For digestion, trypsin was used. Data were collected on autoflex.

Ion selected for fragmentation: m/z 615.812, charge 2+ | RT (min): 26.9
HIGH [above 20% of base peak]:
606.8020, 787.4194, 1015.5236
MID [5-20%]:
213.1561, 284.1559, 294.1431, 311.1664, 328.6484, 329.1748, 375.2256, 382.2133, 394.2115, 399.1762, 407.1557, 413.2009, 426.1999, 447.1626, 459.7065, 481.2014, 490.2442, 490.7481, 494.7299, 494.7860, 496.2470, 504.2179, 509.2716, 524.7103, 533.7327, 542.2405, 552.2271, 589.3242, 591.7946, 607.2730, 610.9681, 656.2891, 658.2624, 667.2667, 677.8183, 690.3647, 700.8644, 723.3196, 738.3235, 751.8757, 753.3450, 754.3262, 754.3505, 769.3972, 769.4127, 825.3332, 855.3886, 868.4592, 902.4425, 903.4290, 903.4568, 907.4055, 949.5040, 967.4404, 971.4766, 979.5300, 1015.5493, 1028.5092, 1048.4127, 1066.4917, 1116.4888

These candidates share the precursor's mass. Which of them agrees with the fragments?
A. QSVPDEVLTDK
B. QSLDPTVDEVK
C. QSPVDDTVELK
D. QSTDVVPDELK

B; QSLDPTVDEVK. Series b and y, matched ions: 2 for A, 8 for B, 1 for C and 1 for D.

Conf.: firm, 99%
Fragment ions: y3 (375.2256), y4 (490.2442), y5 (589.3242), y6 (690.3647), y7 (787.4194), y7^2+ (394.2115), y8 (902.4425), y9 (1015.5236), y7-18 (769.4127), b3-18 (311.1664), b4-18 (426.1999), b9-18 (967.4404), b10-18 (1066.4917), p-18^2+ (606.8020), internal SLDP (413.2009), internal PTVDE (542.2405)